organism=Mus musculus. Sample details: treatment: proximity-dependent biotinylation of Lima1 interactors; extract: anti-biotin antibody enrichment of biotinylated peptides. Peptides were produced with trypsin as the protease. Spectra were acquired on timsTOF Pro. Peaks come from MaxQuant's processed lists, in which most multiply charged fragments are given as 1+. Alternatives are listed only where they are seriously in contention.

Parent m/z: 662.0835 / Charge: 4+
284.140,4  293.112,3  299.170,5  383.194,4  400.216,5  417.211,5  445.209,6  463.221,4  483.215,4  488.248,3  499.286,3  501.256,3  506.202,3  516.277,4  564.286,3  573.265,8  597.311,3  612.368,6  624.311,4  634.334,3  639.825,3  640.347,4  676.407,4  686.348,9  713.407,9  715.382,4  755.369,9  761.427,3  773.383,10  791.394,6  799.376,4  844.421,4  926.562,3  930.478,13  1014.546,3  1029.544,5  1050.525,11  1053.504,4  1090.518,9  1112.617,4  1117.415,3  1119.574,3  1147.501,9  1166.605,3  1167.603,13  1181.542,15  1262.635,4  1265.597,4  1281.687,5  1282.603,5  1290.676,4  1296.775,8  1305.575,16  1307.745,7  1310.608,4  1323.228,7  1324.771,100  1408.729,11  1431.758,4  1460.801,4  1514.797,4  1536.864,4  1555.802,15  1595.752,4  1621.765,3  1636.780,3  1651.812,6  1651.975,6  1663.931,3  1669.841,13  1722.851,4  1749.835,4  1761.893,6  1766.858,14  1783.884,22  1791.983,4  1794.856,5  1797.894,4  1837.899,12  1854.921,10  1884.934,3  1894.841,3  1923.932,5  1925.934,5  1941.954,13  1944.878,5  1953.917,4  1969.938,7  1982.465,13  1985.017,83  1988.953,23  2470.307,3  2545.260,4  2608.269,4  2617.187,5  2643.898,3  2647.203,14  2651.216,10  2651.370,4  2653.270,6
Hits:
- QGLYELSANNFELHVSQGNHFIK	almost certain, 99%
Share of listed intensity explained: 27% | Bond coverage: 12 of 22 | Taxon: Mus musculus | Observed mass: 2644.305 Da | Order taken from the database: Q1-L3, Y4-L6, S16-Q17, G18-K23
Fragment annotation:
715.382  y6+
930.478  y8+
1029.544  y9+
1166.605  y10+
640.347  y11++
1408.729  y12+
1555.802  y13+
1669.841  y14+
1783.884  y15+
1854.921  y16+
1941.954  y17+
299.170  b3+
791.394  b7+
1090.518  b10+
1766.858  y15-NH3+
1837.899  y16-NH3+
1923.932  y17-H2O+
445.209  b4-NH3+
573.265  b5-H2O+
686.348  b6-H2O+
773.383  b7-H2O+
844.421  b8-H2O+
1969.938  b18-H2O+
463.221  int(GLYE)